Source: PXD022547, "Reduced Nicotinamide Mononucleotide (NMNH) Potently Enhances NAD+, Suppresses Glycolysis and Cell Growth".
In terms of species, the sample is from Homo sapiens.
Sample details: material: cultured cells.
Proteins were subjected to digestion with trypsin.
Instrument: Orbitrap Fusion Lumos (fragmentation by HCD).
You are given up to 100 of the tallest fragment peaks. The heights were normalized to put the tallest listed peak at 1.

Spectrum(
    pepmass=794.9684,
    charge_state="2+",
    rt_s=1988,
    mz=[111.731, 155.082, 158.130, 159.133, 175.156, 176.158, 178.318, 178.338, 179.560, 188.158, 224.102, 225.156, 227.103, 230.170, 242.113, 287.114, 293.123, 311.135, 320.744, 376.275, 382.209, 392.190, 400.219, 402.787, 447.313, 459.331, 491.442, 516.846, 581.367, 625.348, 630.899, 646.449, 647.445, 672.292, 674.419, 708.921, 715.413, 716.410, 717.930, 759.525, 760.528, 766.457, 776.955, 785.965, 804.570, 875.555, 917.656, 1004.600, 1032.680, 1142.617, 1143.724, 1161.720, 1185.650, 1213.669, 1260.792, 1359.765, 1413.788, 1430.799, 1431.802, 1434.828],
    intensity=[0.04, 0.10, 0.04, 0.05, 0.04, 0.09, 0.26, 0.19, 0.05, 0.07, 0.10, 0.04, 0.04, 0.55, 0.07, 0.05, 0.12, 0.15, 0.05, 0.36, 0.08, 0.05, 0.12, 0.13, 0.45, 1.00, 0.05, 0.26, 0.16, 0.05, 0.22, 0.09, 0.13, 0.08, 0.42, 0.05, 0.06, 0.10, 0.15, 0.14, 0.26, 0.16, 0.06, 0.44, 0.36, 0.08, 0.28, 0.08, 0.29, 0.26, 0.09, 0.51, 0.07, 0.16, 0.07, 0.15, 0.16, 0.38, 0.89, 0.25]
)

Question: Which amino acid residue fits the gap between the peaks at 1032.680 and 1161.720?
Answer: Difference 129.040, in line with glutamate (E) (residue mass 129.043).

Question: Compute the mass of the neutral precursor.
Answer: 1587.922 Da, obtained as 2 × (m/z − 1.00728).

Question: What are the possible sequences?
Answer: GPSSVEDIK[+229.1629]AK[+229.1629] - 99%

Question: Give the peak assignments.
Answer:
| m/z | ion |
|---|---|
| 155.082 | b2 |
| 224.102 | b3-H2O |
| 230.170 | tag ion |
| 242.113 | b3 |
| 311.135 | b4-H2O |
| 376.275 | y1 |
| 447.313 | y2 |
| 516.846 | y5++ |
| 581.367 | y6++ |
| 630.899 | y7++ |
| 672.292 | b7 |
| 674.419 | y8++ |
| 708.921 | y9-H2O++ |
| 715.413 | int. EDIK[+229.1629] |
| 717.930 | y9++ |
| 766.457 | y10++ |
| 785.965 | parent-H2O++ |
| 804.570 | y3 |
| 917.656 | y4 |
| 1032.680 | y5 |
| 1142.617 | b9 |
| 1143.724 | y6-H2O |
| 1161.720 | y6 |
| 1213.669 | b10 |
| 1260.792 | y7 |

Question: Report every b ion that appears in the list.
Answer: b2, b3, b7, b9 and b10.

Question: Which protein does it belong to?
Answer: Nucleophosmin (NPM1, P06748), residues 240 to 250.

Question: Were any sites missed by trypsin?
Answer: Uncut after K9; total 1.

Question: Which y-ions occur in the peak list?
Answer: y1, y2, y3, y4, y5, y6, y7, y8, y9 and y10.